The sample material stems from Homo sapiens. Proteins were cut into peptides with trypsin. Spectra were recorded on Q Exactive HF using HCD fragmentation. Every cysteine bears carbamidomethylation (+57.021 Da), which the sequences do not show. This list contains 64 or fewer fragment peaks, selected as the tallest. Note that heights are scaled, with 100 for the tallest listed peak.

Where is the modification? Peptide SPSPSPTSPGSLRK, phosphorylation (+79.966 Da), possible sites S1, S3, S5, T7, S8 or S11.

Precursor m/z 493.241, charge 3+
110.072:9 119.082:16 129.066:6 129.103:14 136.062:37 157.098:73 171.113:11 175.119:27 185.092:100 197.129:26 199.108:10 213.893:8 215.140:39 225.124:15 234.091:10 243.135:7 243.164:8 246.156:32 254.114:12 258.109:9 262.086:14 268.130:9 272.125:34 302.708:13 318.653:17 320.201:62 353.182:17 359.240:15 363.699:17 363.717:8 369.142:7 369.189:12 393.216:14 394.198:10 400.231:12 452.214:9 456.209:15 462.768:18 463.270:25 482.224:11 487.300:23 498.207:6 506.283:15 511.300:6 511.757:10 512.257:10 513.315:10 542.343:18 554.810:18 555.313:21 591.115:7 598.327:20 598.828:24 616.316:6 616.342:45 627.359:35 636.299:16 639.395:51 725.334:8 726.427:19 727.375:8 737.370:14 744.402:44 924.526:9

The position is S11, as in SPSPSPTSPGS(ph)LRK. The ion evidence from y6^2 at 369.189 and y6 at 737.370 matches a modified S11 and not a modification on S8. A modification at S11 accounts for y6^2 at 369.189 and y6 at 737.370, whereas one at T7 does not. Modification at S11 explains y6^2 at 369.189, b5 at 456.209 and y6 at 737.370; modification at S5 does not.

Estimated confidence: 99%
Interpreted peaks:
* 129.103 = y1-H2O
* 157.098 = a2
* 171.113 = internal PT-CO
* 185.092 = b2
* 199.108 = internal PT
* 243.164 = y4-H3PO4^2
* 254.114 = b3-H2O
* 272.125 = b3
* 320.201 = y6-H3PO4^2
* 363.717 = y7-H3PO4^2
* 369.189 = y6^2
* 456.209 = b5
* 462.768 = y9-H3PO4^2
* 506.283 = y10-H3PO4^2
* 511.757 = y9^2
* 512.257 = y9^2 M+1
* 542.343 = y5-H3PO4
* 554.810 = y11-H3PO4^2
* 555.313 = y11-H3PO4^2 M+1
* 598.327 = y12-H3PO4^2
* 598.828 = y12-H3PO4^2 M+1
* 636.299 = b7-H2O
* 639.395 = y6-H3PO4
* 726.427 = y7-H3PO4
* 737.370 = y6
* 924.526 = y9-H3PO4